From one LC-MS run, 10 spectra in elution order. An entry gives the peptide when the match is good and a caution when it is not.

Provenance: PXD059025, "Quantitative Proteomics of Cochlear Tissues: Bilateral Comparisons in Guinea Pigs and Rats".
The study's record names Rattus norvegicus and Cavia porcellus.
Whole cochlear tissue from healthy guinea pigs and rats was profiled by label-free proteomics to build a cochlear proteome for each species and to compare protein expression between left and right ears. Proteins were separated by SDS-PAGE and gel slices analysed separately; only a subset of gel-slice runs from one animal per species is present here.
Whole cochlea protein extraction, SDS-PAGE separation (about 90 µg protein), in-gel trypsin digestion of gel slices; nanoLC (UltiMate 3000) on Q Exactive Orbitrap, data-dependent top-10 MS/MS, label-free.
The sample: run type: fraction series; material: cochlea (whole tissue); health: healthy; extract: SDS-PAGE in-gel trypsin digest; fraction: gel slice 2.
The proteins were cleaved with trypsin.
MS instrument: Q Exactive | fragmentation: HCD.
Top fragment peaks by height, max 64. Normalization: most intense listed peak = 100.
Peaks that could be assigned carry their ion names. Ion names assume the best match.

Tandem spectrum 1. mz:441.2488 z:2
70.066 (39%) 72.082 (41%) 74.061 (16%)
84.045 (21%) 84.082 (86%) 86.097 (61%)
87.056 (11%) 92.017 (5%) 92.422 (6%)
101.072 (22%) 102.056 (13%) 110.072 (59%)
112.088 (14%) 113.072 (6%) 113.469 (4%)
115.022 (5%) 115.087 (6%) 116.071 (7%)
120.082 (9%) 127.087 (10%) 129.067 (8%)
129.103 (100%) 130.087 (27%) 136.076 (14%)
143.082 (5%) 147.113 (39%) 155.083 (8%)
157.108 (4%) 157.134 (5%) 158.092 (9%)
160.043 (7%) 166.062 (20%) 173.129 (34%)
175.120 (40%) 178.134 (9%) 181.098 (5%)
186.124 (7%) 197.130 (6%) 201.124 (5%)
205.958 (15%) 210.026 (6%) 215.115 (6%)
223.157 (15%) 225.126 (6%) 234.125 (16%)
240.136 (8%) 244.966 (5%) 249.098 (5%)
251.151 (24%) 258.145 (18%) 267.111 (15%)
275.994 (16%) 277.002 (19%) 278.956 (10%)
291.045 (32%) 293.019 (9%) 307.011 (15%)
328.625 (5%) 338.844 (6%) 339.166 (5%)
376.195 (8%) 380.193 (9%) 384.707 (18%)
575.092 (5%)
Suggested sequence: no confident match

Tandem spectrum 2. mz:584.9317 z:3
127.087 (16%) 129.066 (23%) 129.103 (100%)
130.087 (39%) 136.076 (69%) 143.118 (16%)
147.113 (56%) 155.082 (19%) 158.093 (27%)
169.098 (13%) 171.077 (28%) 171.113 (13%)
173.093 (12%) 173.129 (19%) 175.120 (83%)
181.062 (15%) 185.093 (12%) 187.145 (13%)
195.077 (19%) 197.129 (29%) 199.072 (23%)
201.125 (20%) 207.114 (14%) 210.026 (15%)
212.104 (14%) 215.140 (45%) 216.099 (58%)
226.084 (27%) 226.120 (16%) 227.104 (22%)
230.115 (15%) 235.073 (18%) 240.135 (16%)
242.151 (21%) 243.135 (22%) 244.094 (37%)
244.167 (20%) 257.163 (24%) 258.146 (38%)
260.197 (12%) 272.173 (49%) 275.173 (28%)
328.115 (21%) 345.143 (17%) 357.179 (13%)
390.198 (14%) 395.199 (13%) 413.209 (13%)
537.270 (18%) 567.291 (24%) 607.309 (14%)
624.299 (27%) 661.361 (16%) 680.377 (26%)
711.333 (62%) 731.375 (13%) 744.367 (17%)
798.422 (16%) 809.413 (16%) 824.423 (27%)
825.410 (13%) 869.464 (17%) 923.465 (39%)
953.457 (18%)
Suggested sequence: unknown

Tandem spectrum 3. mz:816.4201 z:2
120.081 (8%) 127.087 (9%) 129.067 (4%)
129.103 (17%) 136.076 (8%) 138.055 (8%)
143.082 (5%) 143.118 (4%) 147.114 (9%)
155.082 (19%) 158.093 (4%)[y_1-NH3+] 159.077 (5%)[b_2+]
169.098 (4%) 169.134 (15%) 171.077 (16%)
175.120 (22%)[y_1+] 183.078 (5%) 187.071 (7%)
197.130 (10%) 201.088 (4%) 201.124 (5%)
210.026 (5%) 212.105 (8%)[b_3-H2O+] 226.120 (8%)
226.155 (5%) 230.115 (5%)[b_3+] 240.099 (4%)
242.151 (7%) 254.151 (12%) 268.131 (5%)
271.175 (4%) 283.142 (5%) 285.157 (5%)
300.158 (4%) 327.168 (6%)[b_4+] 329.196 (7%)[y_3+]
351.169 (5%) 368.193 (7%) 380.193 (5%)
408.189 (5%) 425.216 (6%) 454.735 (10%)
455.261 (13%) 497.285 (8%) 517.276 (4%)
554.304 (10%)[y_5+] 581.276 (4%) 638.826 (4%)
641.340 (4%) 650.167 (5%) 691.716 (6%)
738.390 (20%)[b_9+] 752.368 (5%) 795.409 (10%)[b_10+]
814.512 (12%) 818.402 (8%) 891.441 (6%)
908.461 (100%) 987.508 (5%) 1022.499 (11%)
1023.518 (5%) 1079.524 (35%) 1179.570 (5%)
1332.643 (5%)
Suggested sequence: TGAPGPTGVGEPGQPGPR
Probability: 55%
Close rivals: something else (45%)

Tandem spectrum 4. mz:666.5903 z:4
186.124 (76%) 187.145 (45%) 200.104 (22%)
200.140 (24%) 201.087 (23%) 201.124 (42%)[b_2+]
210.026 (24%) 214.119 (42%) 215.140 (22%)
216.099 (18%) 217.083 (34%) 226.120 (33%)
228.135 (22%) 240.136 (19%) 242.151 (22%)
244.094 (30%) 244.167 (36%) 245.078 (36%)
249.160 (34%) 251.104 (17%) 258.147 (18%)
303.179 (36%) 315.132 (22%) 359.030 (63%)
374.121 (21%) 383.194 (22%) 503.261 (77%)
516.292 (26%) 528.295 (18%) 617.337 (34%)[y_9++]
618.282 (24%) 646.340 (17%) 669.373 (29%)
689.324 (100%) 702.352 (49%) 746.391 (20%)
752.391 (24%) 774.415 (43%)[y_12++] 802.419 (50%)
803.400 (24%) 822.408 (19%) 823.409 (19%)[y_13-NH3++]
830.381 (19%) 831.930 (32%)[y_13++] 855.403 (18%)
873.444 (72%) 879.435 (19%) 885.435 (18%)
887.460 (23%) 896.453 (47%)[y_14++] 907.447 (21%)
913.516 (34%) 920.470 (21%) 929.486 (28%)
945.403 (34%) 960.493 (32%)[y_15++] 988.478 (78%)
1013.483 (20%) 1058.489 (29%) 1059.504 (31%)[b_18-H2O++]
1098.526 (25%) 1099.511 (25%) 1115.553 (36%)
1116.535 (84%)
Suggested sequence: SLDEEAVKEDNSIHWERPQKPR
Probability: 90%
Stretches of unproven order: S1-L2, D3-V7, N11-I13, H14-R22
Probable co-eluting peptide: NVQDAIADAEQR/2 at m/z 665.33, with b_2+ 214.12, y_2+ 303.18, y_4+ 503.26, y_6+ 689.32, y_8+ 873.44, y_9+ 988.48, y_10+ 1116.54

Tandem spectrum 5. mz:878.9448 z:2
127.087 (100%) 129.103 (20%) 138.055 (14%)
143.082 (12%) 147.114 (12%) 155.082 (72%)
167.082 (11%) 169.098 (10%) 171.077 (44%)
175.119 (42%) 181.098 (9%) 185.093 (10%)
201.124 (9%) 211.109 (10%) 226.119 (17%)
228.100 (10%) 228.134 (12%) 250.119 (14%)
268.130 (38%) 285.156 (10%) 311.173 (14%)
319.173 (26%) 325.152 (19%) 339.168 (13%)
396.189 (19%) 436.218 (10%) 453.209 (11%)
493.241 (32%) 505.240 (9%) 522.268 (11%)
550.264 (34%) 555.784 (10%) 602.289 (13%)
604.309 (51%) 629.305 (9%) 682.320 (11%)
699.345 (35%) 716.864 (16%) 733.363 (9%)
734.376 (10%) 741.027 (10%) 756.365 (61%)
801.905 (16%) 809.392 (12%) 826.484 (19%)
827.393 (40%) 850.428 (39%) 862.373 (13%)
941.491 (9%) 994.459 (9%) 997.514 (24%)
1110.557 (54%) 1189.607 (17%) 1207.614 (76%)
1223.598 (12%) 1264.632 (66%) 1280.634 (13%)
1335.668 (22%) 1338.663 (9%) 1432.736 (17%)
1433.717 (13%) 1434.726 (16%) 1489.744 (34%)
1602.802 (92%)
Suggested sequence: no reliable match

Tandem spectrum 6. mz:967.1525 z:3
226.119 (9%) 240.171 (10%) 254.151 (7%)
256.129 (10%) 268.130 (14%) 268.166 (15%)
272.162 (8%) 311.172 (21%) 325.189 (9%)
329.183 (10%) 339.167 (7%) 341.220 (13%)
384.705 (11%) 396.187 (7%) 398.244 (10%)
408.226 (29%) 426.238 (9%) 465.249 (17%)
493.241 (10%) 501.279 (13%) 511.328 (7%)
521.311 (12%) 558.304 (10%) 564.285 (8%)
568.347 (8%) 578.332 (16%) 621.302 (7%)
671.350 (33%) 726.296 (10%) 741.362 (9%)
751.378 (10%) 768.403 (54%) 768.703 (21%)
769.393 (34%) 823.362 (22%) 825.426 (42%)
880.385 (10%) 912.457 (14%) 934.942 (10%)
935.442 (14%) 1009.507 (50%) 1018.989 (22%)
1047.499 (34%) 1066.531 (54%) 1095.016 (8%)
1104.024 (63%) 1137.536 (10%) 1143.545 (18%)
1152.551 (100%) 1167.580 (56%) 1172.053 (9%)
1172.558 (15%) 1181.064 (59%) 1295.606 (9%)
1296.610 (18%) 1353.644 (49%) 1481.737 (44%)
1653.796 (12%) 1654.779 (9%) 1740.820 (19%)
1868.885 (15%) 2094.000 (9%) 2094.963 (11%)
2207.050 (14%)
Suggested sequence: none found

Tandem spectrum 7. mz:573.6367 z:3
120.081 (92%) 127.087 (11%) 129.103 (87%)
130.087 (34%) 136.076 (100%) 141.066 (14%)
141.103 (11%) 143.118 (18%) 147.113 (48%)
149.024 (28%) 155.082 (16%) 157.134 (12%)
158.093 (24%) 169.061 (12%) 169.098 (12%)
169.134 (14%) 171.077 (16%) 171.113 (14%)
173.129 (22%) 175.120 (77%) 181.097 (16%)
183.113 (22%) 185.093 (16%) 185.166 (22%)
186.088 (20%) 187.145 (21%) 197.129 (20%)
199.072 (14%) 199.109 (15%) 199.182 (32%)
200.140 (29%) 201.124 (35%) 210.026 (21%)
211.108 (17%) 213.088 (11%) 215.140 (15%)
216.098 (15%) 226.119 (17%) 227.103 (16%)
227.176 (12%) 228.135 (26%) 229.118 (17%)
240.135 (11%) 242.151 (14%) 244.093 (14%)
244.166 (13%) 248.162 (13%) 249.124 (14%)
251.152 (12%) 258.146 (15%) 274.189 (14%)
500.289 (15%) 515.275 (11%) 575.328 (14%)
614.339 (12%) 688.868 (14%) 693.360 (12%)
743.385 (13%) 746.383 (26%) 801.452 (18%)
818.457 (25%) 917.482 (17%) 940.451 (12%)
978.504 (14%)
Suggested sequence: unidentified

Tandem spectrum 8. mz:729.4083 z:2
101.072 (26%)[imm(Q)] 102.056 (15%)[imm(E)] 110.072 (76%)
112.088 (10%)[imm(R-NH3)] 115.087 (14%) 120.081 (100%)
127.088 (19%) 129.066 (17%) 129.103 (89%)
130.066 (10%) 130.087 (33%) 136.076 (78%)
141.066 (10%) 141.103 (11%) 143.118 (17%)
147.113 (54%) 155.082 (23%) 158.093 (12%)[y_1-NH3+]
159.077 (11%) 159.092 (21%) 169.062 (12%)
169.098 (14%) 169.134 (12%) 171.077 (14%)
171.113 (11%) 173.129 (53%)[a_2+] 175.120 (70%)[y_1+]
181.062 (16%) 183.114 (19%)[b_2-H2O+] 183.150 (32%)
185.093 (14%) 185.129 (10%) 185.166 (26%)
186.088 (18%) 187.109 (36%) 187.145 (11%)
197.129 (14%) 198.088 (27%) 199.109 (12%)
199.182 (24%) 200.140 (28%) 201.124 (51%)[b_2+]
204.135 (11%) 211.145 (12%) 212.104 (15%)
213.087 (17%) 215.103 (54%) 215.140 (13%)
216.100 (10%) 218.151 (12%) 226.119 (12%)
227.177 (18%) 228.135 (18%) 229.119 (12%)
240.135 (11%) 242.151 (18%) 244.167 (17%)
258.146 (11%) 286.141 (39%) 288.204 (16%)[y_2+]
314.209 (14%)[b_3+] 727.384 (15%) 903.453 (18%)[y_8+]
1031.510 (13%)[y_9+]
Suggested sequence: SLLLQGSNDIELR
Probability: 85%
Close rivals: something else (15%)
Stretches of unproven order: S1-L2, G6-E11

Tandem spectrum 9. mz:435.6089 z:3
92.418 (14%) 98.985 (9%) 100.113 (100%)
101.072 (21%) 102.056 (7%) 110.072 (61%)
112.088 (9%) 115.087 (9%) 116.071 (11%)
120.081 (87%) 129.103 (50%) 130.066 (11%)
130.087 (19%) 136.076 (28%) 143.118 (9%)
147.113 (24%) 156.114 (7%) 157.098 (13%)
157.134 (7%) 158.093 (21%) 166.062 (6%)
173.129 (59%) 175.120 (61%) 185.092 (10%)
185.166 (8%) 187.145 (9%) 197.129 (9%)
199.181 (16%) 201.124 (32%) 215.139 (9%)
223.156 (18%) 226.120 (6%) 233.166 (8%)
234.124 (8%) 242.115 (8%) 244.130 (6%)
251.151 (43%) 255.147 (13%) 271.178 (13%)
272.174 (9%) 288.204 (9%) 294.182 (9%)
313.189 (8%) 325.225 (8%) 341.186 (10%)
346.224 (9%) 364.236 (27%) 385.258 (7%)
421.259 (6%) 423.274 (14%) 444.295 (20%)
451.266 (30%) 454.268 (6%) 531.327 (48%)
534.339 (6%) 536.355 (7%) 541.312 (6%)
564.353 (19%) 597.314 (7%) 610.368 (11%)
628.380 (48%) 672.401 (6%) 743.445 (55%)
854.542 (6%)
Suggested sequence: no peptide assigned

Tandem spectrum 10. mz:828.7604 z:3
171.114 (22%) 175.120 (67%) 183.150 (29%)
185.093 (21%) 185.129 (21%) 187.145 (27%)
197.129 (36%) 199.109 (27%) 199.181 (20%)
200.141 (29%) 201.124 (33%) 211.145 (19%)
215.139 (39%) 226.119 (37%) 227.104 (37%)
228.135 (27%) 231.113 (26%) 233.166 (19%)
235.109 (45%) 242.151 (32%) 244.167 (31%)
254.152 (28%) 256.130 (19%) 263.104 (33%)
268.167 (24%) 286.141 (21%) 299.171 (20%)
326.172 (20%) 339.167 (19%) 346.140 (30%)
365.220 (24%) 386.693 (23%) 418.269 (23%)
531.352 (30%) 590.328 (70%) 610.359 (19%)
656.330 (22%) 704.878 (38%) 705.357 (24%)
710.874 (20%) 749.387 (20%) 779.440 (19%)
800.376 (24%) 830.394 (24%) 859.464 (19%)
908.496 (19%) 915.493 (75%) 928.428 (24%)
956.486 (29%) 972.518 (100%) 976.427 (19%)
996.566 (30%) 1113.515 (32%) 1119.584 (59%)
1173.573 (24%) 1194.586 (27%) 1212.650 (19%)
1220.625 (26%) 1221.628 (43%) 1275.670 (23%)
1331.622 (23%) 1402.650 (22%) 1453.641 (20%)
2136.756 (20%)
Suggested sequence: no confident match